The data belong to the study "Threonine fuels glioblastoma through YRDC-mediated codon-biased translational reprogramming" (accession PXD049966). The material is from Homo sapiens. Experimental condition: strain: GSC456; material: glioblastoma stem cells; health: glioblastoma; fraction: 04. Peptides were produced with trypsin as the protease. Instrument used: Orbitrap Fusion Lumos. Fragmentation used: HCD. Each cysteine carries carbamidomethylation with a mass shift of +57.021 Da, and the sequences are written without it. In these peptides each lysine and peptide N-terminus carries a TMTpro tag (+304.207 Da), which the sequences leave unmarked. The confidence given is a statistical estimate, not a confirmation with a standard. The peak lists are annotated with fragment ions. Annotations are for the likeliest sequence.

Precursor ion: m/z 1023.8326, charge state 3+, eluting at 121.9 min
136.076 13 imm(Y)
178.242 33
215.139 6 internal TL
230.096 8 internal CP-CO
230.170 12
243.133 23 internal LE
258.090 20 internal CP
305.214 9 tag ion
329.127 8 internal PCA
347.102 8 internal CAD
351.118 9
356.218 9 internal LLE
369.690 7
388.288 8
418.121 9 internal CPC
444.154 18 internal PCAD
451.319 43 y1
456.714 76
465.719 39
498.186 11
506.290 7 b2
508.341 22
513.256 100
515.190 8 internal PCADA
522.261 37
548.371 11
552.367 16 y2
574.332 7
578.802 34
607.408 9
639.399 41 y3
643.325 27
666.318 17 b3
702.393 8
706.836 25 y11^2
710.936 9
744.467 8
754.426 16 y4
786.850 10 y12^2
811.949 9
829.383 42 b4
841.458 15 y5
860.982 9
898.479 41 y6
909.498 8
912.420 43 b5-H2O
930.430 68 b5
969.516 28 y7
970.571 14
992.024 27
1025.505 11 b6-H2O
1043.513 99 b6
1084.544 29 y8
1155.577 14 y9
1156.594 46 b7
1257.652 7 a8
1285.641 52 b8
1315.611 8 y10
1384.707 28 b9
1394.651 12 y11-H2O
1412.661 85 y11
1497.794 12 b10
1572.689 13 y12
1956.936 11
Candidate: NSCYTLLEVLCPCADAGSDSTK [99%]
Modified residues: only the fixed ones
Formula: C116[13C]14H211N29[15N]4O45S3
Intensity explained: 64%
Precursor neutral mass: 3068.476 Da